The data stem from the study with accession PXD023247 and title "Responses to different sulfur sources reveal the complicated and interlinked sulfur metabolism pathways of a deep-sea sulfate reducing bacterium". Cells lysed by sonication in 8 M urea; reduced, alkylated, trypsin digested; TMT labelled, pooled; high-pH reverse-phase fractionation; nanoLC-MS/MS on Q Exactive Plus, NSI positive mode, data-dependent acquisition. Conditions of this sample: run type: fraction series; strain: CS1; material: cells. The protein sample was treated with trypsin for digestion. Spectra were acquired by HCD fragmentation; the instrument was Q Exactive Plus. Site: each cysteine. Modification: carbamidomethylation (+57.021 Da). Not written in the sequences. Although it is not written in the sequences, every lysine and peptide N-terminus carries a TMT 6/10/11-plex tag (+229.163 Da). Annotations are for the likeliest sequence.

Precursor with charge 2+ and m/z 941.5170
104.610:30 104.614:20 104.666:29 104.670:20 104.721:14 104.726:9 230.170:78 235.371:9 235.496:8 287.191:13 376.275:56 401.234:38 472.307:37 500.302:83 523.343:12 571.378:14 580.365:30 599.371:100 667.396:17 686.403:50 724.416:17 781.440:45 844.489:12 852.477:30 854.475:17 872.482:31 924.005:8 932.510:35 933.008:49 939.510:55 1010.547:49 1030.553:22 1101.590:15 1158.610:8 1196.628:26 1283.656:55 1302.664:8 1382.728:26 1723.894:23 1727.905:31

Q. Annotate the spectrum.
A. 376.275 -> y1 | 523.343 -> y2 | 580.365 -> y3 | 667.396 -> y4 | 724.416 -> y5 | 781.440 -> y6 | 852.477 -> y7 | 939.510 -> y8 | 1010.547 -> y9 | 1196.628 -> y10 | 1283.656 -> y11 | 1382.728 -> y12 | 287.191 -> b1 | 401.234 -> b2 | 500.302 -> b3 | 599.371 -> b4 | 686.403 -> b5 | 872.482 -> b6 | 1030.553 -> b8 | 1101.590 -> b9 | 1158.610 -> b10 | 1302.664 -> b12 | 854.475 -> b6-H2O | 472.307 -> a3 | 571.378 -> a4 | 844.489 -> a6 | 932.510 -> precursor-H2O^2 | 933.008 -> precursor-NH3^2 | 230.170 -> cleaved tag

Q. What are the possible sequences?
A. GNVVSWASAGGSGFK, probability 0.99

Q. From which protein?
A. Small ribosomal subunit protein uS11 (rpsK, A0A6P1ZCP9), residues 39 to 53.

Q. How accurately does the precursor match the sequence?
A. Calc. m/z 941.5148, error +2.3 ppm.

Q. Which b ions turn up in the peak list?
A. b1, b2, b3, b4, b5, b6, b8, b9, b10 and b12.